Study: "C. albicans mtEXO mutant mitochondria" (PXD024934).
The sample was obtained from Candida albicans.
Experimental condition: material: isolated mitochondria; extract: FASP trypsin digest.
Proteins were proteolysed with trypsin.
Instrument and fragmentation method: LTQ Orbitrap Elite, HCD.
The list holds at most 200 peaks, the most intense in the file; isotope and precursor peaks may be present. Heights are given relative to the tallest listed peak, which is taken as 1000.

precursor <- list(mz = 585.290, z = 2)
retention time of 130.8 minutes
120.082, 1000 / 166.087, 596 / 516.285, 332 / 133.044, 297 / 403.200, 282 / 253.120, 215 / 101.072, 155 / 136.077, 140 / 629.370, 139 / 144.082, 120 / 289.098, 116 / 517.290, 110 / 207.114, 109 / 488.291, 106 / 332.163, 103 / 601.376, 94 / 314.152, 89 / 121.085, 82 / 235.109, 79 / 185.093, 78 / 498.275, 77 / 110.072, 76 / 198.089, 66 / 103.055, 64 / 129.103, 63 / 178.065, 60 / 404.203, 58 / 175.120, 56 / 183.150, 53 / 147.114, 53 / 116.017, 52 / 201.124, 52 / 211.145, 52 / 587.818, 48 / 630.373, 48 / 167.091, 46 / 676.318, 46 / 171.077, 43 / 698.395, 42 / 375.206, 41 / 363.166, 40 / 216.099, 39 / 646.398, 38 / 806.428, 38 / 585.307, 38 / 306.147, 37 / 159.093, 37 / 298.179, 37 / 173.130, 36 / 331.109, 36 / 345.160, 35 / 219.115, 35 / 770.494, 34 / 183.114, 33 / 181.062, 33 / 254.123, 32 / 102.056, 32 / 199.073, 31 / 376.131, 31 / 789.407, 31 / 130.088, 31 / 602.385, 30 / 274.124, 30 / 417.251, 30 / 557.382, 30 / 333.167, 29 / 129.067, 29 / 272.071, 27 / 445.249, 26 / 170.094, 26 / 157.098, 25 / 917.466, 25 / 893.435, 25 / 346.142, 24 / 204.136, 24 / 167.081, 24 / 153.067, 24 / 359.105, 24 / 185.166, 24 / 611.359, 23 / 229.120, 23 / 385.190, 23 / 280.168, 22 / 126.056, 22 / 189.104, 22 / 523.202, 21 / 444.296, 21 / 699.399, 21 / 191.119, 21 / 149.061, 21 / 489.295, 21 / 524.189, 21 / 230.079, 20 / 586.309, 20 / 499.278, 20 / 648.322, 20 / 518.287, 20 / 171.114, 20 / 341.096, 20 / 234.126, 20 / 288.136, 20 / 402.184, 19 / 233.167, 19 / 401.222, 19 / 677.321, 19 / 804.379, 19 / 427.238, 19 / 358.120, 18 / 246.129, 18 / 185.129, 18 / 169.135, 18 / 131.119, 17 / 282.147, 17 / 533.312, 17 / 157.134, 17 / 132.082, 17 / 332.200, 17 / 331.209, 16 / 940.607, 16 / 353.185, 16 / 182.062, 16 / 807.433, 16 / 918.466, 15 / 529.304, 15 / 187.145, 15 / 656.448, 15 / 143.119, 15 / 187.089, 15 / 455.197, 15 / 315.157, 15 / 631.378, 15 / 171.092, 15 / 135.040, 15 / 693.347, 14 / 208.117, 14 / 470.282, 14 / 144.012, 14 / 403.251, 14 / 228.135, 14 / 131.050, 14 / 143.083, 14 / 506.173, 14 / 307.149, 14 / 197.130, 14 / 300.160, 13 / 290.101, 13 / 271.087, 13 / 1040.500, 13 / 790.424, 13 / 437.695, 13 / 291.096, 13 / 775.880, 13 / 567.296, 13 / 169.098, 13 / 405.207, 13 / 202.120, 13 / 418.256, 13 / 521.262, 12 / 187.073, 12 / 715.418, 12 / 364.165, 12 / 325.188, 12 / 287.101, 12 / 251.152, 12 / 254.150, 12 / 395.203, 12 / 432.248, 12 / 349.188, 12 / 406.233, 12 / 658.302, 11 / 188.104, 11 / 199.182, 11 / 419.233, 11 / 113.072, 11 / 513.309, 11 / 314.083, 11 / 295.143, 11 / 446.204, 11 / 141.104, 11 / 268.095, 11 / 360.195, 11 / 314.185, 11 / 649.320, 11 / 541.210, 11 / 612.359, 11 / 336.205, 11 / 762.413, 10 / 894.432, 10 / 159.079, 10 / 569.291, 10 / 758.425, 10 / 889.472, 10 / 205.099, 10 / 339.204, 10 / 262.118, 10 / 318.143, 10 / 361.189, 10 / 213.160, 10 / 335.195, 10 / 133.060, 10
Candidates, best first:
* IPSFALC(+57.02)QSF: 0.99
Theoretical neutral mass: 1168.5587 Da
Share of listed intensity explained: 64%
Backbone bonds with an ion: 8 of 9
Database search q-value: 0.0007
Organism: Candida albicans
Observed mass: 1168.565 Da
Peptide ends: one end was not made by the enzyme
Residues whose order the peaks leave open: I1-P2
Fragment matches:
  166.09 y1 +F
  253.12 y2 +S
  541.21 y4 +C(+57.02)Q
  211.15 b2 +IP
  298.18 b3 +S
  445.25 b4 +F
  516.29 b5 +A
  629.37 b6 +L
  789.41 b7 +C(+57.02)
  917.47 b8 +Q
  235.11 y2-H2O
  363.17 y3-H2O
  523.20 y4-H2O
  524.19 y4-NH3
  280.17 b3-H2O
  427.24 b4-H2O
  498.28 b5-H2O
  611.36 b6-H2O
  183.15 a2
  417.25 a4
  488.29 a5
  601.38 a6
  889.47 a8
  157.10 internal PS-CO
  157.13 internal AL-CO
  167.08 internal PS-H2O
  185.09 internal PS
  185.13 internal AL
  188.10 internal QS-CO
  191.12 internal FA-CO
  198.09 internal QS-H2O
  216.10 internal QS
  219.12 internal FA
  246.13 internal LC(+57.02)-CO
  274.12 internal LC(+57.02)
  288.14 internal SFA-H2O
  289.10 internal C(+57.02)Q
  306.15 internal SFA
  314.15 internal PSF-H2O
  332.16 internal PSF
  332.20 internal FAL
  345.16 internal ALC(+57.02)
  358.12 internal C(+57.02)QS-H2O
  376.13 internal C(+57.02)QS
  402.18 internal LC(+57.02)Q
  403.20 internal PSFA
  419.23 internal SFAL
  676.32 internal PSFALC(+57.02)
  101.07 Q immonium
  120.08 F immonium
  133.04 C(cam) immonium
  121.09 F immonium 13C
  167.09 y1 13C
  254.12 y2 13C
  290.10 internal C(+57.02)Q 13C
  307.15 internal SFA 13C
  315.16 internal PSF-H2O 13C
  333.17 internal PSF 13C
  404.20 internal PSFA 13C
  405.21 internal PSFA 13C2
  418.26 a4 13C
  489.30 a5 13C
  499.28 b5-H2O 13C
  517.29 b5 13C
  602.39 a6 13C
  612.36 b6-H2O 13C
  630.37 b6 13C
  631.38 b6 13C2
  677.32 internal PSFALC(+57.02) 13C
  918.47 b8 13C